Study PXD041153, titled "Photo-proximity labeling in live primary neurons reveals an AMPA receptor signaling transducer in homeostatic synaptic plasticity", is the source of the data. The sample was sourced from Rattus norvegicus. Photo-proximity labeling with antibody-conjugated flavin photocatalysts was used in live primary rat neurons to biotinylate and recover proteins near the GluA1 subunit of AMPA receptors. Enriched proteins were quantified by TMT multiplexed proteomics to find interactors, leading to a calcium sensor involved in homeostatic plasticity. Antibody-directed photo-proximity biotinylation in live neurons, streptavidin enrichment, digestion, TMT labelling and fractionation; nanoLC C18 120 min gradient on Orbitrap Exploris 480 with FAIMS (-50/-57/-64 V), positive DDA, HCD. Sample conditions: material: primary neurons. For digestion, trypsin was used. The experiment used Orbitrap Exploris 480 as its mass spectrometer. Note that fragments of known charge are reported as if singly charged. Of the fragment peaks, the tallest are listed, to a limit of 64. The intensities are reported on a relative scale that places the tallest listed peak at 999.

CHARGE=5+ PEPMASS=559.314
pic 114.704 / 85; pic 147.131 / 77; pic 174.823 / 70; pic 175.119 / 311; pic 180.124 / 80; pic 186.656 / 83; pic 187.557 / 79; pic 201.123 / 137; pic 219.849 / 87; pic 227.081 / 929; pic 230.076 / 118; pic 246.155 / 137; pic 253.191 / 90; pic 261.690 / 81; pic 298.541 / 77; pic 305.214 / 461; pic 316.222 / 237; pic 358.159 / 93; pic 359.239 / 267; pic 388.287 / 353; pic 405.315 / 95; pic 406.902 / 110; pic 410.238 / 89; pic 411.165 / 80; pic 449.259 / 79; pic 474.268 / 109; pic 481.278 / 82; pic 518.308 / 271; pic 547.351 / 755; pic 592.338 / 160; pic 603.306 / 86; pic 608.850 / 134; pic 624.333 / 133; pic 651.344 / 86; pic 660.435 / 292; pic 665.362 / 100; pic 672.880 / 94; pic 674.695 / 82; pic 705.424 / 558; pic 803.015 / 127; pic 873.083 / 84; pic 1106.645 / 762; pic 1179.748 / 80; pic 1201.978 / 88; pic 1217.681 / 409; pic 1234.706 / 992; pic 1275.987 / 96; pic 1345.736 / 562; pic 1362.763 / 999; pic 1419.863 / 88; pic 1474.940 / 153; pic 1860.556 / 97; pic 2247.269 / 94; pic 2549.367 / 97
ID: NK[+304.2071]LNDLEDALQQAK[+304.2071]EDLAR (very high, 99%)
Mods: a TMTpro tag on K2 and a TMTpro tag on K14; From protein: Keratin, type II cytoskeletal 1 (KRT1, P04264); Residues: 442-460; Taxon: Homo sapiens; Order not fixed by the main ion series: N1-K2, N4-L10
Assignments:
m/z 175.119: y1
m/z 246.155: y2
m/z 359.239: y3
m/z 180.124: y3 2+
m/z 474.268: y4
m/z 603.306: y5
m/z 518.308: y6 2+
m/z 1106.645: y7
m/z 1234.706: y8
m/z 1362.763: y9
m/z 547.351: b2
m/z 660.435: b3
m/z 608.850: y8-H2O 2+
m/z 1345.736: y9-NH3
m/z 672.880: y9-H2O 2+
m/z 230.076: int(ND)
m/z 358.159: int(DLE)
m/z 305.214: whole tag